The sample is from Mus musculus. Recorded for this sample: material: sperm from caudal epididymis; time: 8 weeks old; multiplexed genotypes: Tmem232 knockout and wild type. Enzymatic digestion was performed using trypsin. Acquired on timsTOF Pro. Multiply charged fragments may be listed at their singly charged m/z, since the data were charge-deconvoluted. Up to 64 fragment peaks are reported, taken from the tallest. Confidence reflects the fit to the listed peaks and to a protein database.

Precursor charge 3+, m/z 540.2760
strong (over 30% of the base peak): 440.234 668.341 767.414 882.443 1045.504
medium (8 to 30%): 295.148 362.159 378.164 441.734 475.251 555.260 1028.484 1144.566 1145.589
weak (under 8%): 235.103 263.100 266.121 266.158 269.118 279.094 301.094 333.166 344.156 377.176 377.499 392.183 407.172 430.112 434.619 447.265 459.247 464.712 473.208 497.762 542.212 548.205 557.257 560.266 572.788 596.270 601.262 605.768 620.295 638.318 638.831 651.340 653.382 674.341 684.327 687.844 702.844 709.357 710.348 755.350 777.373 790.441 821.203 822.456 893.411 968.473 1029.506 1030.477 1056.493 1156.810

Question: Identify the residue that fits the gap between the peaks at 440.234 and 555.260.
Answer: They sit 115.026 apart, and that matches aspartate (D) (residue mass 115.027).

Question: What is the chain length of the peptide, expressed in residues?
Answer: 13 residues in total.

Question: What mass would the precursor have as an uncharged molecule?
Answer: Using (m/z − 1.00728) × 3, the mass is 1617.806 Da.

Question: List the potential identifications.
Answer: VDFLVYDVLDQHR (very strong)

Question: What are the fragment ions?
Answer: 440.234 y3+ +QHR, 555.260 y4+ +D, 668.341 y5+ +L, 767.414 y6+ +V, 882.443 y7+ +D, 1045.504 y8+ +Y, 1144.566 y9+ +V, 572.788 y9++, 475.251 b4+, 295.148 y2-NH3+, 1028.484 y8-NH3+, 344.156 b3-H2O+, 263.100 int DF, 266.121 int QH, 279.094 int YD, 378.164 int VYD

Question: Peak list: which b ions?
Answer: b4.